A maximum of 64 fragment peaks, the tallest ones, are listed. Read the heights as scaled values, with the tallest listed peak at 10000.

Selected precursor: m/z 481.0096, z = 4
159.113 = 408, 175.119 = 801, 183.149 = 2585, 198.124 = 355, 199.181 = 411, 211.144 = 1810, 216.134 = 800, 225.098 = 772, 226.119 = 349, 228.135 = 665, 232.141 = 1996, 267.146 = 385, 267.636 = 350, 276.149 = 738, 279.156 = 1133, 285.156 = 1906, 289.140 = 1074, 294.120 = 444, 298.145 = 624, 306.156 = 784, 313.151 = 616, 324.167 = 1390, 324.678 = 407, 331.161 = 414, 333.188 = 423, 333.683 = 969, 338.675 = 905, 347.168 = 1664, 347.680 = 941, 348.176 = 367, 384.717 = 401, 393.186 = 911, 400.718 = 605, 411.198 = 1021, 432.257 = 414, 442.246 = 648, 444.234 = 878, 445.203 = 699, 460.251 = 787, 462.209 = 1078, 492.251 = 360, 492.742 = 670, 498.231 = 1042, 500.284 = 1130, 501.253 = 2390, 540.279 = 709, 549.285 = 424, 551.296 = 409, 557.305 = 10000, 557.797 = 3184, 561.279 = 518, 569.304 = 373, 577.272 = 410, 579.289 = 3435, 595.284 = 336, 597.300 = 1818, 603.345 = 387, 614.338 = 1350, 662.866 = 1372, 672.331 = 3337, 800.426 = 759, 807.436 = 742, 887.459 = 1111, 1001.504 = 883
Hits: {"SVHSSVPLLNSKDPID(+57.02)R": "moderate"}
Neutral mass: 1920.009 Da
Ion assignments:
  175.119 y_1
  347.168 y_2
  460.251 y_3
  557.305 y_4
  279.156 y_4^2+
  672.331 y_5
  800.426 y_6
  400.718 y_6^2+
  887.459 y_7
  444.234 y_7^2+
  1001.504 y_8
  501.253 y_8^2+
  557.797 y_9^2+
  614.338 y_10^2+
  662.866 y_11^2+
  442.246 y_11^3+
  324.167 b_3
  411.198 b_4
  498.231 b_5
  597.300 b_6
  347.680 b_7^2+
  807.436 b_8
  540.279 y_4-NH3
  492.251 y_8-H2O^2+
  492.742 y_8-NH3^2+
  549.285 y_9-NH3^2+
  306.156 b_3-H2O
  393.186 b_4-H2O
  579.289 b_6-H2O
  338.675 b_7-H2O^2+
  159.113 a_2
  569.304 a_6
  183.149 PL-CO internal
  198.124 SK-H2O internal
  211.144 PL internal
  216.134 SK internal
  225.098 HS internal
  228.135 LN internal
  313.151 SKD-H2O internal
  331.161 SKD internal
  445.203 NSKD internal

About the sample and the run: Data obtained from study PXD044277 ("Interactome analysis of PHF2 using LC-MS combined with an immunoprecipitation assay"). The sample originates from Homo sapiens. Sample details: strain: HepG2; material: cells; genotype: overexpression of Flag/SBP-tagged PHF2; extract: streptavidin affinity pull-down; treatment: bait: Flag/SBP-PHF2. The proteins underwent trypsin digestion. The fragmentation method was HCD, and the measurements were made on Q Exactive.